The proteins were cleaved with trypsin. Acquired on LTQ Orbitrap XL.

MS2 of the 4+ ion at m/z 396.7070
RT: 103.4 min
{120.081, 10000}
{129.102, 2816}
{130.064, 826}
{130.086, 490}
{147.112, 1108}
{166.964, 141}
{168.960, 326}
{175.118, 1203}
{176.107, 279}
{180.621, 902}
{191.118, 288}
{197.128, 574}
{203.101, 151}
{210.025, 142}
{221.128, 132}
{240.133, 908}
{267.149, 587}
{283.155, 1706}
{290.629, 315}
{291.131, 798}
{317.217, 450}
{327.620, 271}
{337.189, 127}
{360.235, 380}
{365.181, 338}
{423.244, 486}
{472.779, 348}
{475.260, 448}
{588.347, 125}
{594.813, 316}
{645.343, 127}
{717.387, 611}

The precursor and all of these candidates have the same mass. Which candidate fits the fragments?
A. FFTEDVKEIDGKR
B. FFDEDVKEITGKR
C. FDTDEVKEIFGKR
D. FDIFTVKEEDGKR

The answer is FFTEDVKEIDGKR, option A. Totals of matched b and y ions: 10 for A, 4 for B, 3 for C and 4 for D.

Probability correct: 99%
Fragment ions:
m/z 120.081: immonium F
m/z 175.118: y1
m/z 180.621: y3++
m/z 267.149: a2
m/z 360.235: y3
m/z 423.244: y7++
m/z 472.779: y8++
m/z 475.260: y4
m/z 588.347: y5
m/z 594.813: y10++
m/z 645.343: y11++
m/z 717.387: y6